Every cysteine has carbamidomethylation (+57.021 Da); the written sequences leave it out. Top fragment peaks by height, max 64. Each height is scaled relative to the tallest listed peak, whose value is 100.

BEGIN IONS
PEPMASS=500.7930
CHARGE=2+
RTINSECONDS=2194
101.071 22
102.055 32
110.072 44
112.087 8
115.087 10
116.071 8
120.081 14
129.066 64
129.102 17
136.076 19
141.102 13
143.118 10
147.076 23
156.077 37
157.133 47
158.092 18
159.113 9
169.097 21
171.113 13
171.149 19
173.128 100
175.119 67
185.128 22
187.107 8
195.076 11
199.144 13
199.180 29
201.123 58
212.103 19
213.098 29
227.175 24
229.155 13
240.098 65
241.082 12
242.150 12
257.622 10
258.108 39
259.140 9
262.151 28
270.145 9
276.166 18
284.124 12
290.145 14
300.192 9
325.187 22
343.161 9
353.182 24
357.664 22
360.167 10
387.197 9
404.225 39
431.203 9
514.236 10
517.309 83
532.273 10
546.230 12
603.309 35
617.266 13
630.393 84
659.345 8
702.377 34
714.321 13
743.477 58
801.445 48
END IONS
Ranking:
1) EQILLQTR (0.99)
Mods: none | Formula: C43H77N13O14 | Explained intensity: 36% | Cleavages seen: 6 of 7 | Organism: Synechococcus elongatus | Measured neutral mass: 999.571 Da
Identified fragments:
| m/z | ion |
|---|---|
| 630.393 | y5 |
| 517.309 | y4 |
| 175.119 | y1 |
| 240.098 | b2-H2O |
| 743.477 | y6 |
| 404.225 | y3 |
| 258.108 | b2 |
| 102.055 | a1 |
| 353.182 | b3-H2O |
| 101.071 | immonium Q |
| 158.092 | y1-NH3 |
| 276.166 | y2 |
| 241.082 | b2-NH3 |
| 387.197 | y3-NH3 |
| 259.140 | y2-NH3 |
| 112.087 | immonium R-NH3 |
Probably co-isolated: TVVVAIEDR/2 at m/z 501.28, with b2 201.123, y2 290.145, b3 300.192, y4 532.273, y5 603.309, y6 702.377, y7 801.445

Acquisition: Sample origin: Synechococcus elongatus PCC 7942 = FACHB-805. Isolated thylakoid membranes digested in-solution with trypsin (Rapigest, ammonium bicarbonate), C18 StageTip desalting; nanoLC-MS/MS on a Q Exactive in data-dependent top-10 mode; label-free quantification in Progenesis QI. Sample conditions: strain: PCC 7942; material: isolated thylakoid membranes; genotype: wild type; medium: BG11; treatment: growth light (40 µmol photons m-2 s-1); time: 14 days. Digestion was done with trypsin. Source instrument: Q Exactive.